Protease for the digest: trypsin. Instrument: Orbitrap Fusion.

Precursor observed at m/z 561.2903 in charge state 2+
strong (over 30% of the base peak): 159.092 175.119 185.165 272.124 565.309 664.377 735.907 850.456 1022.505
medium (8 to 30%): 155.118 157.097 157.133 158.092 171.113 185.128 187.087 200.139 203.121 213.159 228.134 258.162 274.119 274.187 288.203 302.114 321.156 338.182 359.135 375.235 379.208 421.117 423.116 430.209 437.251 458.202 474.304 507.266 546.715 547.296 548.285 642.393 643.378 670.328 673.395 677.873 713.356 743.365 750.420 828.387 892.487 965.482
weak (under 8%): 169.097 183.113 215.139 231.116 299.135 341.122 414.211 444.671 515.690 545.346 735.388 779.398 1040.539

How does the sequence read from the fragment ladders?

In neutral form, the 2+ precursor at m/z 561.2903 has a mass of 1120.566 Da.

y series, reading in from the C-terminus, initial value water plus a proton (19.018):
y1 175.119: +156.101 = R
y2 338.182: +163.063 = Y
y3 437.251: +99.069 = V
y4 565.309: +128.058 = Q
y5 664.377: +99.068 = V
y6 850.456: +186.079 = W
y7 965.482: +115.026 = D
y8 1022.505: +57.023 = G
Remainder from the last y ion to MH+: 99.07 = V

b series, read from the N-terminus, starting from a proton (1.007):
b ion 157.097: +156.090 = a gap consistent with R, or G + V
b ion 272.124: +115.027 = D
b ion 458.202: +186.078 = W

The spectrum is assigned to VGDWVQVYR, calculated mass 1120.567 Da.

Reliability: 99%
Explained peaks: 157.097 [b2] | 158.092 [y1-NH3] | 159.092 [W immonium] | 175.119 [y1] | 200.139 [VQ-CO internal] | 228.134 [VQ internal] | 272.124 [b3] | 274.119 [DW-CO internal] | 302.114 [DW internal] | 321.156 [y2-NH3] | 338.182 [y2] | 359.135 [GDW internal] | 414.211 [WVQ internal] | 430.209 [a4] | 437.251 [y3] | 458.202 [b4] | 547.296 [y4-H2O] | 548.285 [y4-NH3] | 565.309 [y4] | 664.377 [y5] | 850.456 [y6] | 965.482 [y7] | 1022.505 [y8]